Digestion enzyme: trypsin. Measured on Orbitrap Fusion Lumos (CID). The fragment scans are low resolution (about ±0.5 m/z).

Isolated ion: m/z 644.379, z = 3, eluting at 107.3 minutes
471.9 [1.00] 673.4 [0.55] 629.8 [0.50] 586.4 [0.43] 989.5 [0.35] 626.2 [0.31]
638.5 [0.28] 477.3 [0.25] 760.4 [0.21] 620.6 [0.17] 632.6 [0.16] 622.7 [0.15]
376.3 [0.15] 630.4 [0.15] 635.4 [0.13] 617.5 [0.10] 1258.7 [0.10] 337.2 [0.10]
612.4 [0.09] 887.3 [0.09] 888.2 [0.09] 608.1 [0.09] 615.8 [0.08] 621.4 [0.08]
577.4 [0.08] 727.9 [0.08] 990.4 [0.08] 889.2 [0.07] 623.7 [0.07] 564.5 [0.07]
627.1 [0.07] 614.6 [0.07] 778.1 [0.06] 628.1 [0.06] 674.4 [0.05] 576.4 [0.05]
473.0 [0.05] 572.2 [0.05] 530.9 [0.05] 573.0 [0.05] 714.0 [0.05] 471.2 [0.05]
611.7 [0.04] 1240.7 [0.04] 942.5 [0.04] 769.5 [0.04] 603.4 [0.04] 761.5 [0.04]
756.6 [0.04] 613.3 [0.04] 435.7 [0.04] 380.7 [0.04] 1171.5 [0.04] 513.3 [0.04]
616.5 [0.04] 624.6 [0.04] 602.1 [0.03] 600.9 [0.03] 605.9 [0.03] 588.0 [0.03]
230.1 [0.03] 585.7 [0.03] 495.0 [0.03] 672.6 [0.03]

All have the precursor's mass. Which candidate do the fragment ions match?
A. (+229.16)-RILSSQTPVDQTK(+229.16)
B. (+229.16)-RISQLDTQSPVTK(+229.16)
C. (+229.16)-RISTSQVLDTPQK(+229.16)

B, peptide (+229.16)-RISQLDTQSPVTK(+229.16).

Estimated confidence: almost certain, 99%
Explained peaks: b6²⁺ = 471.9, y4 = 673.4, b9²⁺ = 629.8, b8²⁺ or b3 = 586.4, y7 = 989.5, precursor-H2O³⁺ = 638.5, y2 = 477.3, y5 = 760.4, y1 = 376.3, b9 = 1258.7, y4²⁺ = 337.2, b11²⁺ = 727.9, y7 M+1 = 990.4, y4 M+1 = 674.4, y3 = 576.4, b9-H2O = 1240.7, b6 = 942.5, y5 M+1 = 761.5, y6-H2O²⁺ = 435.7, y5²⁺ = 380.7, b8 = 1171.5